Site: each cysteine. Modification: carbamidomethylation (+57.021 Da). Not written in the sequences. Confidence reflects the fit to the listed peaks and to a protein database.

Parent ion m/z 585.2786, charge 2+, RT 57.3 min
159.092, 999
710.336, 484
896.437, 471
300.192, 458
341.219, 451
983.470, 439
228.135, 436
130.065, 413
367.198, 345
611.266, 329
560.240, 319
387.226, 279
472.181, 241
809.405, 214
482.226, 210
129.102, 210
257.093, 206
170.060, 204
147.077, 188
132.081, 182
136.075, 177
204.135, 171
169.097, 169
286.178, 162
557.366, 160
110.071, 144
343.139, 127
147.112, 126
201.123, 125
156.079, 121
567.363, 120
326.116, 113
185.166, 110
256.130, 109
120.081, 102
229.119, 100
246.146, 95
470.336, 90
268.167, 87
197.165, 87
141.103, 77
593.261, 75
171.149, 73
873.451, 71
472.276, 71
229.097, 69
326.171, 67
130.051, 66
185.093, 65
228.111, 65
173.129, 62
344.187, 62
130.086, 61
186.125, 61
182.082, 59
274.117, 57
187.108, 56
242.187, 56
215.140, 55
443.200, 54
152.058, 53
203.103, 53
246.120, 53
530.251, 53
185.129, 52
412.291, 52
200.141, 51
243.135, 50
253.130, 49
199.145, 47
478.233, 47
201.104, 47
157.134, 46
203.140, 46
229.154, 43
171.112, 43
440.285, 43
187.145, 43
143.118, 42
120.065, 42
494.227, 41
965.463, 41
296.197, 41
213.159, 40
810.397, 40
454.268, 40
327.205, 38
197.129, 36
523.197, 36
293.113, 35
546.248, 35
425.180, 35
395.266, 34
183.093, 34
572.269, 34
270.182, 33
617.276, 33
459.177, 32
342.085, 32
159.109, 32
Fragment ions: 147.11: y1 +K; 204.14: y2 +G; 367.20: y3 +Y; 482.23: y4 +D; 611.27: y5 +E; 710.34: y6 +V; 809.41: y7 +V; 896.44: y8 +S; 983.47: y9 +S; 274.12: b2 +WS; 129.10: y1-H2O; 130.09: y1-NH3; 186.13: y2-H2O; 187.11: y2-NH3; 593.26: y5-H2O; 965.46: y9-H2O; 343.14: b3-H2O; 246.12: a2; 268.17: int SVV-H2O; 286.18: int SVV; 136.08: Y immonium; 159.09: W immonium
Candidates:
  WSSVVEDYGK 99%
Formula: C53H76N12O18; Monoisotopic mass: 1168.5401 Da; Precursor error: +2.2 ppm; Intensity explained: 40%; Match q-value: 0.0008; From protein: 26S proteasome non-ATPase regulatory subunit 12 (psmd12, Q8AW07); Location: 317-326; Protein's organism: Danio rerio; Observed mass: 1168.543 Da; Residues the ladder does not order: none

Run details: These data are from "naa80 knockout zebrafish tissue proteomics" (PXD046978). Material from Danio rerio was analysed. Sample details: material: gut; genotype: wild type. Protease for the digest: trypsin. The instrument was Orbitrap Exploris 480, and the fragmentation method was HCD.